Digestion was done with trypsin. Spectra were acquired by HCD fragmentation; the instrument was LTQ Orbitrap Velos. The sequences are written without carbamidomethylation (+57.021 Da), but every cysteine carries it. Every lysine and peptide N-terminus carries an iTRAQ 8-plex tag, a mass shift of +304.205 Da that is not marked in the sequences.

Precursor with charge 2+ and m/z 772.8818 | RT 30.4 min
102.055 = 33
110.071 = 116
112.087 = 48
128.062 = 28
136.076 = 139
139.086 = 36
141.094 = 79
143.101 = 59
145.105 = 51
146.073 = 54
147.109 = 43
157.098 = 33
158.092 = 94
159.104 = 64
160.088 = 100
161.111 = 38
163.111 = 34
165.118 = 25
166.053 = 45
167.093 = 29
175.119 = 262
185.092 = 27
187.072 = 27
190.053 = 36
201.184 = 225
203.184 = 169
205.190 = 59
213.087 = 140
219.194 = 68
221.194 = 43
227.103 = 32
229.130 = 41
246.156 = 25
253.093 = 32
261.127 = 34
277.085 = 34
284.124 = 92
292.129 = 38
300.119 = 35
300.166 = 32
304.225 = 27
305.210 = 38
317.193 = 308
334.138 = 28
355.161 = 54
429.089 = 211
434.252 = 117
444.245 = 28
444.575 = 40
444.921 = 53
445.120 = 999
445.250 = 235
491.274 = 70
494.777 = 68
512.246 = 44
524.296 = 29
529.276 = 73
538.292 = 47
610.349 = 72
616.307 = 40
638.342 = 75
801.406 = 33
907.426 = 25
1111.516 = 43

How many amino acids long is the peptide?
The peptide is 11 residues long.

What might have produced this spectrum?
EGFYQSPDAAR
Assignment confidence: 99%

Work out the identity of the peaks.
102.06 imm E | 112.09 imm R-NH3 | 136.08 imm Y | 158.09 y1-NH3 | 175.12 y1 | 229.13 y2-NH3 | 246.16 y2 | 284.12 internal PDA | 300.12 internal SPD | 300.17 y3-NH3 | 305.21 whole tag | 317.19 y3 | 355.16 internal PDAA | 434.25 b1 | 491.27 b2 | 512.25 y5-NH3 | 529.28 y5 | 610.35 a3 | 616.31 y6 | 638.34 b3 | 801.41 b4 | 907.43 y8 | 1111.52 y10

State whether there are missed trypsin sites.
Count: 0.

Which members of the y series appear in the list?
y1, y2, y3, y5, y6, y8 and y10.

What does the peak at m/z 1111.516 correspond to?
Peak m/z 1111.516 -> y10: the last 10 residues (GFYQSPDAAR), charge 1+.